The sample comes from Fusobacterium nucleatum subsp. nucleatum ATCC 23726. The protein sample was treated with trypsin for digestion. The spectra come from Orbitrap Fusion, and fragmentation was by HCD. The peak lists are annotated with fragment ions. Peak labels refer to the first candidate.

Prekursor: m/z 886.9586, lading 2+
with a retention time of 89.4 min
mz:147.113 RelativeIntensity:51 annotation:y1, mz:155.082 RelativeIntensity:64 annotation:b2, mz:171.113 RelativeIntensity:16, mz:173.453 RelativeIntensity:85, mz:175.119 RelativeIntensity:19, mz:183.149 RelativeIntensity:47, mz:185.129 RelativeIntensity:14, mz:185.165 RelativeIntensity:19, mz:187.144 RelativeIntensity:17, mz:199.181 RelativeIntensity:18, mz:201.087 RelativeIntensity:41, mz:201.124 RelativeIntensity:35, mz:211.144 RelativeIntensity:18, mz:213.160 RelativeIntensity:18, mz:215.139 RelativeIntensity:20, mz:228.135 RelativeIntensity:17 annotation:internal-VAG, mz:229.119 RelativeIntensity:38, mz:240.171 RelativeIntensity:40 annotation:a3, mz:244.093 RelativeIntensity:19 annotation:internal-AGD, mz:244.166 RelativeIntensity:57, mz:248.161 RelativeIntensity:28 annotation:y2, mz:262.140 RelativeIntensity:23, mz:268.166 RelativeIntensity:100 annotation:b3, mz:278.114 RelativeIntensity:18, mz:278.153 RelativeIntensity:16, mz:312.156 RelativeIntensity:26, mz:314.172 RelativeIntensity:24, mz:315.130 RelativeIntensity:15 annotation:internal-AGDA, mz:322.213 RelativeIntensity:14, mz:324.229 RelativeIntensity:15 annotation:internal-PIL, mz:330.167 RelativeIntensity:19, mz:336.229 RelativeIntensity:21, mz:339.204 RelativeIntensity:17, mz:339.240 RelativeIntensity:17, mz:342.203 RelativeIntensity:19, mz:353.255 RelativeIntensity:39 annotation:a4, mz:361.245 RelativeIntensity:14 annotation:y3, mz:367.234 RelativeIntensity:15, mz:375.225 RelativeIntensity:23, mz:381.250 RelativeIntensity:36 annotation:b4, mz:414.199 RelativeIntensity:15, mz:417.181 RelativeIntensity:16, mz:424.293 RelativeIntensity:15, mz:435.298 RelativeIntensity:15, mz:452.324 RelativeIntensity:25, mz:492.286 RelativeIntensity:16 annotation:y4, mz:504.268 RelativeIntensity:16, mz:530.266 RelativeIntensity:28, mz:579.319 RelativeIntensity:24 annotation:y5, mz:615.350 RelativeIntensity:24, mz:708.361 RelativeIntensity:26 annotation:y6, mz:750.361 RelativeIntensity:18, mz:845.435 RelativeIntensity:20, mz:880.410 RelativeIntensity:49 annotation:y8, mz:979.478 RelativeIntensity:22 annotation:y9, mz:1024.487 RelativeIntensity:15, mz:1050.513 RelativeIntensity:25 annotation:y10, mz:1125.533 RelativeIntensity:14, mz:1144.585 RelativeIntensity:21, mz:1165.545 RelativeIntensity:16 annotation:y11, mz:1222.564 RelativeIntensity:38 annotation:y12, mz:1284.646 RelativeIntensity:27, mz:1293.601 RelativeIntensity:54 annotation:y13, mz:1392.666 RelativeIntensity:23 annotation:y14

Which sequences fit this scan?
GPILVAGDAVGDESMLTK
Chance of being right: 99%
Other contenders: n/a
Looks chimeric with: EALLGM(ox)DALNQVEIDK [z=2] - b2 (201.09); y2 (262.14); b3 (314.17); y3 (375.23); y4 (504.27); y7 (845.44); y10 (1144.59)